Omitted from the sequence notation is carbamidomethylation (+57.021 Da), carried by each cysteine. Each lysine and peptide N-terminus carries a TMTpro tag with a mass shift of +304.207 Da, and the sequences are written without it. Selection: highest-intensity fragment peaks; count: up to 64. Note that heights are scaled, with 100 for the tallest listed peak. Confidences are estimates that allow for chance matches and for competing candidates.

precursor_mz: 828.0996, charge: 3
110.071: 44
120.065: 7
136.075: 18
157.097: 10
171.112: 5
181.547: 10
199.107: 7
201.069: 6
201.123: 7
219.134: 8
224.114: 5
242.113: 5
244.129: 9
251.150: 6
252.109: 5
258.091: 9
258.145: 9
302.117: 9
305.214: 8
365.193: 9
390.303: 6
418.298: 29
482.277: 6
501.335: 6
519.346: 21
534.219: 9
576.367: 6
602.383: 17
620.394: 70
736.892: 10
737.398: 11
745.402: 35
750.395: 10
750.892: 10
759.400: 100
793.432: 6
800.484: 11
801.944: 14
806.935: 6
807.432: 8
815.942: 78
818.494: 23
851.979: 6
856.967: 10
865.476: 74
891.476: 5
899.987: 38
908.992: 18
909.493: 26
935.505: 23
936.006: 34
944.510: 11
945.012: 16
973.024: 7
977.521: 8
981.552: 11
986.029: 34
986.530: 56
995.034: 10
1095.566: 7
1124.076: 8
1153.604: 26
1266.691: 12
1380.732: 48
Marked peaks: 120.065 (y1); 219.134 (y2); 418.298 (b1); 519.346 (b2); 620.394 (b3); 818.494 (b5); 981.552 (b6); 1153.604 (b8); 1266.691 (b9); 1380.732 (b10); 759.400 (b11(2+)); 815.942 (b12(2+)); 865.476 (b13(2+)); 908.992 (b14(2+)); 944.510 (b15(2+)); 995.034 (b16(2+)); 201.123 (y2-18); 258.145 (y3-18); 501.335 (b2-18); 602.383 (b3-18); 800.484 (b5-18); 750.395 (b11-18(2+)); 750.892 (b11-17(2+)); 806.935 (b12-18(2+)); 807.432 (b12-17(2+)); 856.967 (b13-17(2+)); 899.987 (b14-18(2+)); 935.505 (b15-18(2+)); 986.029 (b16-18(2+)); 1095.566 (b18-17(2+)); 1124.076 (b19-17(2+)); 390.303 (a1); 157.097 (int(GV)); 171.112 (int(TP-28)); 199.107 (int(TP)); 224.114 (int(NH-28)); 244.129 (int(SGV)); 251.150 (int(HL)); 252.109 (int(NH)); 365.193 (int(LNH)); 534.219 (int(PTYGD)); 110.071 (H immonium); 136.075 (Y immonium); 305.214 (cleaved tag); 909.493 (b14(2+) isotope); 936.006 (b15-18(2+) isotope); 945.012 (b15(2+) isotope); 986.530 (b16-18(2+) isotope)
ID: LTTPTYGDLNHLVSATMSGVT - 0.99
Mods: only the fixed ones; Formula: C102[13C]7H177N25[15N]2O36S; Neutral mass: 2481.277 Da; Order taken from the database: P4-T5, G7-D8, M17-G19

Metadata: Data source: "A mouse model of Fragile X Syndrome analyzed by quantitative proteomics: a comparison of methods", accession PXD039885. The sample comes from Mus musculus. Conditions of this sample: material: cerebellum; tmt mix: wild type and Fmr1 knockout. The protease used was trypsin. Precursors were fragmented using HCD; instrument: Orbitrap Eclipse.